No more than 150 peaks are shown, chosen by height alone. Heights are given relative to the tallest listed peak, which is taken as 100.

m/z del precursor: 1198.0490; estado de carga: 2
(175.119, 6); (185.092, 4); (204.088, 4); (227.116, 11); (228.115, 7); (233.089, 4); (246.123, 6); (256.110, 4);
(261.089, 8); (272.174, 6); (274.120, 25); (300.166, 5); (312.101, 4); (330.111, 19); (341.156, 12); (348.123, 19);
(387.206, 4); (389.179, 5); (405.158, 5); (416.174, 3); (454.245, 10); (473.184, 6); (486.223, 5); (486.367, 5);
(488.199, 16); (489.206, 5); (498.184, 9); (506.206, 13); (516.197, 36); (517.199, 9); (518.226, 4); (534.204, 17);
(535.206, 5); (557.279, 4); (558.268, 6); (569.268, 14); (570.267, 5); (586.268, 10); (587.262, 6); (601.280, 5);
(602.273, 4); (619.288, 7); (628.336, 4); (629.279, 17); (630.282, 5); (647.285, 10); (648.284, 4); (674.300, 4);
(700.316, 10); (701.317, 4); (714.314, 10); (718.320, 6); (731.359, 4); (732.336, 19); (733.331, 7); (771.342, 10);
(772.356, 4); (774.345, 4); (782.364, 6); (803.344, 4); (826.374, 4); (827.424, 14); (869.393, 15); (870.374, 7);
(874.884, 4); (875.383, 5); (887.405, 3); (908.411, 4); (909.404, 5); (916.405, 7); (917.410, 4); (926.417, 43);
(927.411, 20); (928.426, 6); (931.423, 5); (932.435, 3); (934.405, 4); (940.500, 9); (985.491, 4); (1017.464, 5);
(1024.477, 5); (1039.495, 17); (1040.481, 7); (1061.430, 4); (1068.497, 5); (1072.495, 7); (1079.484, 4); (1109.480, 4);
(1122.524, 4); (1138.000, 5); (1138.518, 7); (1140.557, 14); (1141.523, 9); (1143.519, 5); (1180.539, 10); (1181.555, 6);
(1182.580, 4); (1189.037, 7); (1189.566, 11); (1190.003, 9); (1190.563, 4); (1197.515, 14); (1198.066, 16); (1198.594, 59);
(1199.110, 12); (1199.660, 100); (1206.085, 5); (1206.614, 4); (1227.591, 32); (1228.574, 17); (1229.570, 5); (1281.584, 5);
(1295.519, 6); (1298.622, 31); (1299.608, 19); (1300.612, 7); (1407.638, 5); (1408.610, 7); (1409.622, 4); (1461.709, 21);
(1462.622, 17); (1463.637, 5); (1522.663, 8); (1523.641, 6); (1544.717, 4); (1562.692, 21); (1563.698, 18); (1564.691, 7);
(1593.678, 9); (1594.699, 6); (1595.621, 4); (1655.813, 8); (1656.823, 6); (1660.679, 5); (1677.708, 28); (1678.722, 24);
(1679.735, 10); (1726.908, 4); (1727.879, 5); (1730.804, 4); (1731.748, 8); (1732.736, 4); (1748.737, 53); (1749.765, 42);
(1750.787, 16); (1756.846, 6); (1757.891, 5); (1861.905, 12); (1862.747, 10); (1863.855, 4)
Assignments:
227.116 y2
261.089 b2
330.111 b3-H2O
341.156 y3
348.123 b3
387.206 internal SWI
405.158 internal MSW
454.245 y4
506.206 a4
516.197 b4-H2O
517.199 b4-H2O+i
534.204 b4
535.206 b4+i
569.268 y5
570.267 y5+i
629.279 b5-H2O
630.282 b5-H2O+i
647.285 b5
648.284 b5+i
700.316 b6-H2O
701.317 b6-H2O+i
714.314 y6-H2O
718.320 b6
732.336 y6
869.393 y7
874.884 y16^2
875.383 y16^2+i
908.411 y8-H2O
909.404 y8-NH3
916.405 b8-H2O
917.410 b8-H2O+i
926.417 y8
931.423 y17^2
934.405 b8
1024.477 y18^2
1039.495 y9
1122.524 y10-H2O
1140.557 y10
1189.037 precursor-H2O^2
1227.591 y11
1281.584 y12-NH3
1298.622 y12
1544.717 y14-H2O
1730.804 y16-H2O
1731.748 y16-NH3
1732.736 y16-NH3+i
1861.905 y17
ID: EMSWIADTYASTIGHYDINAH, probability 0.99
Modified residues: none
Molecular formula: C106H151N27O35S
Intensity explained: 33%
Cleavages seen: 17 of 20
Order not shown by the fragments: E1-M2, D7-T8, A20-H21

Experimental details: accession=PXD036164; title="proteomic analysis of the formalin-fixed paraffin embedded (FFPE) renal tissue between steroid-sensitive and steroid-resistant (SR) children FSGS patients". Taxon: Homo sapiens. Recorded for this sample: material: kidney biopsy, formalin-fixed paraffin-embedded; clinical group: focal segmental glomerulosclerosis (children). The protease here was trypsin. Instrument used: Q Exactive HF. Fragmentation used: HCD.